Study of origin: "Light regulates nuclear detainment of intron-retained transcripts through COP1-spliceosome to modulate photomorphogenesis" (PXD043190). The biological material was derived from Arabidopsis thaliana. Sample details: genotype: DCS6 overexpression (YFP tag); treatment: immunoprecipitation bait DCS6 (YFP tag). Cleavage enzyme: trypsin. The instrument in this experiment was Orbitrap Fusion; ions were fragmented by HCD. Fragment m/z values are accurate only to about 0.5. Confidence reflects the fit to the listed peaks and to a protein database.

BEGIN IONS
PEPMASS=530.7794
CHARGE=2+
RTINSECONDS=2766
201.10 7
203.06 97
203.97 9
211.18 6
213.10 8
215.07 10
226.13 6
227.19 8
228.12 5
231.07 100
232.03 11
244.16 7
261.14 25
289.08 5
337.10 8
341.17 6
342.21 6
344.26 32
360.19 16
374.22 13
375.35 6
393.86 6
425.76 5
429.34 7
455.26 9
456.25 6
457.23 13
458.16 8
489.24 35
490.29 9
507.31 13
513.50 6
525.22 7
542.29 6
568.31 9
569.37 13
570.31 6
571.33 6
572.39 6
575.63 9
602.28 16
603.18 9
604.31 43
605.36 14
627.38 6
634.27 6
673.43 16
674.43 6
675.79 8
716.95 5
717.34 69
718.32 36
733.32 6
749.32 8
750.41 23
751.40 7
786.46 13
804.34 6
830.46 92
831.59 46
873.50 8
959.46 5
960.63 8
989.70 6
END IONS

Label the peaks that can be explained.
261.14 (y2 +NK); 374.22 (y3 +L); 489.24 (y4 +D); 604.31 (y5 +D); 717.34 (y6 +L); 830.46 (y7 +I); 959.46 (y8 +E); 231.07 (b2 +TE); 344.26 (b3 +I); 457.23 (b4 +L); 244.16 (y2-NH3); 213.10 (b2-H2O); 203.06 (a2); 429.34 (a4); 490.29 (y4 iso1); 605.36 (y5 iso1); 718.32 (y6 iso1); 831.59 (y7 iso1)

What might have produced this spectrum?
* TEILDDLNK [99%]

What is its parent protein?
Photosystem II D1 precursor processing protein PSB27-H2, chloroplastic (PSB27-2, Q9ZVZ9), residues 186 to 194; it is shared, with other genes numbering 2.

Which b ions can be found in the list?
b2, b3 and b4.

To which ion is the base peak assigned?
The ion b2 accounts for m/z 231.07: the first 2 residues (TE), charge 1+.